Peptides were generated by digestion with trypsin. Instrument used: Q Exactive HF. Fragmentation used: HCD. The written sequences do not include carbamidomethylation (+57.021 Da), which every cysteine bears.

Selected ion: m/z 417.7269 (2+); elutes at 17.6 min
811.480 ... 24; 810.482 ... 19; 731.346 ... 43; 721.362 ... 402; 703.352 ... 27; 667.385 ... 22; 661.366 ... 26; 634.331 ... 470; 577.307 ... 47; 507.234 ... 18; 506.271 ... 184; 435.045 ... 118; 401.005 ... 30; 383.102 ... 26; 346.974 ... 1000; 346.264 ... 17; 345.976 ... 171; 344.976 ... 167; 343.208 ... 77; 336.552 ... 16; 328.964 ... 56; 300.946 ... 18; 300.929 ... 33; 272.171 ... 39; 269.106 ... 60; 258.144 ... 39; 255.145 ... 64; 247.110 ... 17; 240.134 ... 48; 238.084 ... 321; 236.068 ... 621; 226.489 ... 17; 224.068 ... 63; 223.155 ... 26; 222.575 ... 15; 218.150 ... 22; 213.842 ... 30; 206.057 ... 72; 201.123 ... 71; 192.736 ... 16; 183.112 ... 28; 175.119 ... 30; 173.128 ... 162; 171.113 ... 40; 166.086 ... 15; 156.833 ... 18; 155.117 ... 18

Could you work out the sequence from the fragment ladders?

The precursor ion at m/z 417.7269 carries charge 2+, so its neutral mass is 833.439 Da.

The y ladder begins at 19.018 (water plus a proton) and is read from the C-terminus:
y1 175.119: +156.101 = R
y2 272.171: +97.052 = P
y3 343.208: +71.037 = A
y4 506.271: +163.063 = Y
y5 577.307: +71.036 = A
y6 634.331: +57.024 = G
y7 721.362: +87.031 = S
Interval from the last y ion to the full peptide (MH+): 113.08 = L/I

Series: b; read from: N-terminus; start: a proton (1.007):
b2 201.123: +200.116 = a gap (could be L/I + S, or T + V, in either order)
b3 258.144: +57.021 = G

Sequence matched: LSGAYAPR (theoretical mass 833.440 Da). The steps do not tell L from I, so the letters chosen there are not shown by the ladders.

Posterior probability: 0.99
Fragment ions:
175.119	y1+
272.171	y2+
343.208	y3+
506.271	y4+
577.307	y5+
634.331	y6+
721.362	y7+
201.123	b2+
258.144	b3+
255.145	y2-NH3+
703.352	y7-H2O+
183.112	b2-H2O+
240.134	b3-H2O+
173.128	a2+